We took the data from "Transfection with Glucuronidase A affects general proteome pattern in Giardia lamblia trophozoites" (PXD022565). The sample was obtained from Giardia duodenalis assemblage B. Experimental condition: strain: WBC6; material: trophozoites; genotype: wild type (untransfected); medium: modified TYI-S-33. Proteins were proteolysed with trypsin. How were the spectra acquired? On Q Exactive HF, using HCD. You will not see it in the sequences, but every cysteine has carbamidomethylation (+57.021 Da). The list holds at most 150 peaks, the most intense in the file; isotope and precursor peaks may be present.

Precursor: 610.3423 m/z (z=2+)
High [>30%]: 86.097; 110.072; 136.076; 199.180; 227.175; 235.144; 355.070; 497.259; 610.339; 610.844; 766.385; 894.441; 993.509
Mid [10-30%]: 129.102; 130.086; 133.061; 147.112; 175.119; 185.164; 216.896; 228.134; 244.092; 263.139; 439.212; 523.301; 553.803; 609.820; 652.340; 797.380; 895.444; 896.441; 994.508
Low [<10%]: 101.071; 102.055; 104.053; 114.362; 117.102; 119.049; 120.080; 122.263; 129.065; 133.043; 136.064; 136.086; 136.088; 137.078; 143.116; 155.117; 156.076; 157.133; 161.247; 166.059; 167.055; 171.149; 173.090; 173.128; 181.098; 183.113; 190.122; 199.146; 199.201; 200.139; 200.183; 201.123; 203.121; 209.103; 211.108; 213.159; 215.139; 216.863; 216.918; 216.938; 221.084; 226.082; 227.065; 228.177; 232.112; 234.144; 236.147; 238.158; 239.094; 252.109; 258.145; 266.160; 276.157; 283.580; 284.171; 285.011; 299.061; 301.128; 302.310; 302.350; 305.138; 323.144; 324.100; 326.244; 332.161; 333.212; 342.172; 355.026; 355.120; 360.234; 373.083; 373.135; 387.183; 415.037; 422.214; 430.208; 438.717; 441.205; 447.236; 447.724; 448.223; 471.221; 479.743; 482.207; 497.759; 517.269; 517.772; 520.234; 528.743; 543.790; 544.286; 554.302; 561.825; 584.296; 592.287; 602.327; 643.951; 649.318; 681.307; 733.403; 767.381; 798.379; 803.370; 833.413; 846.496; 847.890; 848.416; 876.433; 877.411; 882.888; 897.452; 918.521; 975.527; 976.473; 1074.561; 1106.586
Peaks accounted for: 175.119 = y1 +R, 360.234 = y3 +GK, 523.301 = y4 +Y, 652.340 = y5 +E, 766.385 = y6 +N, 894.441 = y7 +Q, 447.724 = y7^2, 993.509 = y8 +V, 497.259 = y8^2, 1106.586 = y9 +L, 553.803 = y9^2, 227.175 = b2 +IL, 326.244 = b3 +V, 876.433 = y7-H2O, 877.411 = y7-NH3, 438.717 = y7-H2O^2, 439.212 = y7-NH3^2, 199.180 = a2, 610.339 = precursor^2, 185.164 = int(LV-CO), 200.139 = int(VQ-CO), 213.159 = int(LV), 226.082 = int(NE-H2O), 228.134 = int(VQ), 244.092 = int(NE), 471.221 = int(VQNE), 86.097 = immonium L/I, 101.071 = immonium Q, 102.055 = immonium E, 136.076 = immonium Y, 137.078 = immonium Y M+1, 200.183 = a2 M+1, 228.177 = b2 M+1, 448.223 = y7^2 M+1, 497.759 = y8^2 M+1, 554.302 = y9^2 M+1, 610.844 = precursor^2 M+1, 767.381 = y6 M+1, 895.444 = y7 M+1, 896.441 = y7 M+2, 897.452 = y7 M+3, 994.508 = y8 M+1
Putative IDs:
  ILVQNEYGKR, probability 0.99
Mods: none | Theoretical neutral mass: 1218.6721 Da | Precursor mass error: -1.7 ppm | Order not shown by the fragments: G8-K9